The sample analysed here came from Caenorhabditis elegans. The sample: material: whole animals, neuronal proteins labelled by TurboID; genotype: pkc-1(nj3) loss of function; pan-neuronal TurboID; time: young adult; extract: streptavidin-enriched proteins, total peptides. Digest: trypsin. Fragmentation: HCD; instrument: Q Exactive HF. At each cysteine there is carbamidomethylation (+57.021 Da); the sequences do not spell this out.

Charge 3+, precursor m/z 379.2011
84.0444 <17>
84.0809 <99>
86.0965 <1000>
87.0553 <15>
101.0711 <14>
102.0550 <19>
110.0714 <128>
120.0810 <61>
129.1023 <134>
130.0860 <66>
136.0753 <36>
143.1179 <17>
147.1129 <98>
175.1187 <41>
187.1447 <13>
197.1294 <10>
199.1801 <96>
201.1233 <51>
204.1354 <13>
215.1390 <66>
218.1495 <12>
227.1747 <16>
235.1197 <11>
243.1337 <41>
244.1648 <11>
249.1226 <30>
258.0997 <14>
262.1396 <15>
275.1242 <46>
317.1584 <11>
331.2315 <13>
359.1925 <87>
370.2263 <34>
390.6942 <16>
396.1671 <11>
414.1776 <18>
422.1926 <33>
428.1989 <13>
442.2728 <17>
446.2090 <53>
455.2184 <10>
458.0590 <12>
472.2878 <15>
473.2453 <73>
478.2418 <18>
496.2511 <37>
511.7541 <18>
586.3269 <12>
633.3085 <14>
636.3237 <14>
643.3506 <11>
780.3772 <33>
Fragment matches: 84.0444 (Imm-E-H2O), 84.0809 (Imm-K-NH3), 86.0965 (Imm-L/I), 102.0550 (Imm-E), 110.0714 (Imm-H), 120.0810 (Imm-F), 129.1023 (y1-H2O), 130.0860 (y1-NH3), 147.1129 (y1), 199.1801 (a2), 215.1390 (LE-CO internal), 227.1747 (b2), 235.1197 (HP internal), 243.1337 (LE internal), 262.1396 (y2), 275.1242 (HH internal), 317.1584 (y5++), 359.1925 (y3), 390.6942 (y6++), 396.1671 (EFH-H2O internal), 414.1776 (EFH internal), 422.1926 (FHH internal), 446.2090 (y7-H2O++), 455.2184 (y7++), 478.2418 (y4-H2O), 496.2511 (y4), 511.7541 (y8++), 633.3085 (y5), 780.3772 (y6)
Candidate: ILEFHHPDK [secure]
PTMs: none | Formula: C53H78N14O14 | Theoretical neutral mass: 1134.5822 Da | Precursor mass error: -0.6 ppm | Intensity explained: 82% | Bonds covered: 8 of 8 | Source protein: Glutamate decarboxylase 1 (unc-25, G5EDB7) | Location: 56-64 | Neutral mass: 1134.581 Da